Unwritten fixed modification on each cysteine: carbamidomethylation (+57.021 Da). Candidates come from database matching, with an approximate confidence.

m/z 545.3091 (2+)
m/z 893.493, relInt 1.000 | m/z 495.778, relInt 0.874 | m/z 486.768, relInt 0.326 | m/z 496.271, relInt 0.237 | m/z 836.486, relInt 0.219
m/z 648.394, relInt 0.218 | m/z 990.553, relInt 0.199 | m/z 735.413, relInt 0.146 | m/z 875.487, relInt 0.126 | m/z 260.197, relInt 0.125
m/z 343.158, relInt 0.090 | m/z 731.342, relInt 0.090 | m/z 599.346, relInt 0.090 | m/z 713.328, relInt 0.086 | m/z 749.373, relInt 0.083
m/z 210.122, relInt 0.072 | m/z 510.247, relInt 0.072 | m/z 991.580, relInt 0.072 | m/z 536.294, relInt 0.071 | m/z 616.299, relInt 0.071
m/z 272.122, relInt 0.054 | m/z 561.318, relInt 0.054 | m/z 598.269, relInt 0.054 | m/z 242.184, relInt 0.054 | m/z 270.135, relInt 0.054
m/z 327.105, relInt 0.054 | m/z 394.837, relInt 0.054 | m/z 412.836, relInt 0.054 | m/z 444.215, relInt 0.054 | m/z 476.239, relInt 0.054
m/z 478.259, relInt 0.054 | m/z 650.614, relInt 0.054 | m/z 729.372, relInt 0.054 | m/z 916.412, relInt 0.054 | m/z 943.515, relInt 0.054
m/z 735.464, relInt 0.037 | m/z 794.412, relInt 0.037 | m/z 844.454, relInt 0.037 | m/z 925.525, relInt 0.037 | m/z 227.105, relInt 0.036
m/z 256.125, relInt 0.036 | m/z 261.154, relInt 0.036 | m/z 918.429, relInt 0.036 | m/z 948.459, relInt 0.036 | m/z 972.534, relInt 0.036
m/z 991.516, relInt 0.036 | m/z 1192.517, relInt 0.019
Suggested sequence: VPGTSTSTVLK
Certainty: 0.99
Matched intensity: 60%
Cleavages seen: 7 of 10
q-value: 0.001
Observed mass: 1088.604 Da
Fragment annotation:
  260.20 y2
  648.39 y6
  735.41 y7
  836.49 y8
  893.49 y9
  990.55 y10
  495.78 y10++
  943.52 b10
  875.49 y9-H2O
  972.53 y10-H2O
  486.77 y10-H2O++

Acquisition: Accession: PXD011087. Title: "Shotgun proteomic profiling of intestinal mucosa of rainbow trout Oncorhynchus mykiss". This one is from Oncorhynchus mykiss. Conditions of this sample: material: posterior intestinal mucosa; treatment: mock exposure (sterile tryptic soya broth); time: 3 days post exposure; extract: FASP tryptic digest. Protease: trypsin. Instrument | TripleTOF 5600.